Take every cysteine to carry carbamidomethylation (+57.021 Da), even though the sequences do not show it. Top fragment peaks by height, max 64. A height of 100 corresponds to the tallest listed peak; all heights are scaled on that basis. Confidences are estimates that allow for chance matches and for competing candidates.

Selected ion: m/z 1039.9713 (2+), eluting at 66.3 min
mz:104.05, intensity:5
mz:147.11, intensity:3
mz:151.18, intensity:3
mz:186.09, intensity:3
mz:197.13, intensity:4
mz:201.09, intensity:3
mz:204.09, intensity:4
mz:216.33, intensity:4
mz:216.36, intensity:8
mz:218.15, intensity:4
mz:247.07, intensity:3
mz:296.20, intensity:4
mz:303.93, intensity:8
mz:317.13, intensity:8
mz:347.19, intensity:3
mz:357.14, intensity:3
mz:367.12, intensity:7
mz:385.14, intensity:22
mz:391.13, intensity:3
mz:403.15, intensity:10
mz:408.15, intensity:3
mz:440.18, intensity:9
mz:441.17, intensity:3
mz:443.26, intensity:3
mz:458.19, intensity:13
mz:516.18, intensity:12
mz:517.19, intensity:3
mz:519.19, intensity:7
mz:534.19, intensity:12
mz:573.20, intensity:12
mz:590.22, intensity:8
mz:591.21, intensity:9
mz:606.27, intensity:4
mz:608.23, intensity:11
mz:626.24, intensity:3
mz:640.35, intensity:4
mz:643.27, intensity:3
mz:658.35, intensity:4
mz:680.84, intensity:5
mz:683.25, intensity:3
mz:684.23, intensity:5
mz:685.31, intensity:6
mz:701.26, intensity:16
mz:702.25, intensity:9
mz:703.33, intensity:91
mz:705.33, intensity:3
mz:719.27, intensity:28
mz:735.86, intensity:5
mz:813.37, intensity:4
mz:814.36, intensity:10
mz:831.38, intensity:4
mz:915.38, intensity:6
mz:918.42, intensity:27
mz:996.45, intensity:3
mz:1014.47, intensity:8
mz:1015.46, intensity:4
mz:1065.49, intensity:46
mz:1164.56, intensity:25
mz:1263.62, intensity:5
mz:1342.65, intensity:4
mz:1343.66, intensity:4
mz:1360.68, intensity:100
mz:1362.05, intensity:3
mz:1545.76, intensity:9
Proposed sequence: EASDMGQPVVFSQPGSDEAK
Estimated confidence: 99%
Calculated mass: 2077.9262 Da; Error: +0.9 ppm; From protein: Iron-sulfur cluster transfer protein NUBPL (Nubpl, Q9CWD8); Position in protein: 282-301; Protein's organism: Mus musculus
Matched peaks:
mz:104.05, intensity:5, annotation:Imm-M
mz:147.11, intensity:3, annotation:y1
mz:151.18, intensity:3, annotation:?
mz:186.09, intensity:3, annotation:int GQ
mz:197.13, intensity:4, annotation:int PV
mz:201.09, intensity:3, annotation:b2
mz:204.09, intensity:4, annotation:?
mz:216.33, intensity:4, annotation:?
mz:216.36, intensity:8, annotation:?
mz:218.15, intensity:4, annotation:y2
mz:247.07, intensity:3, annotation:int DM
mz:296.20, intensity:4, annotation:int PVV
mz:303.93, intensity:8, annotation:?
mz:317.13, intensity:8, annotation:int MGQ
mz:347.19, intensity:3, annotation:y3
mz:357.14, intensity:3, annotation:int PGSD
mz:367.12, intensity:7, annotation:?
mz:385.14, intensity:22, annotation:b4-H2O
mz:391.13, intensity:3, annotation:int SDMG
mz:403.15, intensity:10, annotation:b4
mz:408.15, intensity:3, annotation:?
mz:440.18, intensity:9, annotation:?
mz:441.17, intensity:3, annotation:?
mz:443.26, intensity:3, annotation:?
mz:458.19, intensity:13, annotation:?
mz:516.18, intensity:12, annotation:b5-H2O
mz:517.19, intensity:3, annotation:?
mz:519.19, intensity:7, annotation:?
mz:534.19, intensity:12, annotation:b5
mz:573.20, intensity:12, annotation:b6-H2O
mz:590.22, intensity:8, annotation:?
mz:591.21, intensity:9, annotation:b6
mz:606.27, intensity:4, annotation:y6
mz:608.23, intensity:11, annotation:?
mz:626.24, intensity:3, annotation:?
mz:640.35, intensity:4, annotation:?
mz:643.27, intensity:3, annotation:?
mz:658.35, intensity:4, annotation:?
mz:680.84, intensity:5, annotation:y13++
mz:683.25, intensity:3, annotation:?
mz:684.23, intensity:5, annotation:?
mz:685.31, intensity:6, annotation:y7-H2O
mz:701.26, intensity:16, annotation:b7-H2O
mz:702.25, intensity:9, annotation:b7-NH3
mz:703.33, intensity:91, annotation:y7
mz:705.33, intensity:3, annotation:?
mz:719.27, intensity:28, annotation:b7
mz:735.86, intensity:5, annotation:y14-H2O++
mz:813.37, intensity:4, annotation:y8-H2O
mz:814.36, intensity:10, annotation:y8-NH3
mz:831.38, intensity:4, annotation:y8
mz:915.38, intensity:6, annotation:b9
mz:918.42, intensity:27, annotation:y9
mz:996.45, intensity:3, annotation:b10-H2O
mz:1014.47, intensity:8, annotation:?
mz:1015.46, intensity:4, annotation:?
mz:1065.49, intensity:46, annotation:y10
mz:1164.56, intensity:25, annotation:y11
mz:1263.62, intensity:5, annotation:y12
mz:1342.65, intensity:4, annotation:?
mz:1343.66, intensity:4, annotation:y13-NH3
mz:1360.68, intensity:100, annotation:y13
mz:1362.05, intensity:3, annotation:?
mz:1545.76, intensity:9, annotation:y15

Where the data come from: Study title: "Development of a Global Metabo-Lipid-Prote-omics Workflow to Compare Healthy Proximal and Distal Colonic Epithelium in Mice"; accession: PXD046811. Taxonomy: Mus musculus. Protein cleavage by trypsin. Fragmentation: HCD; instrument: Q Exactive HF-X.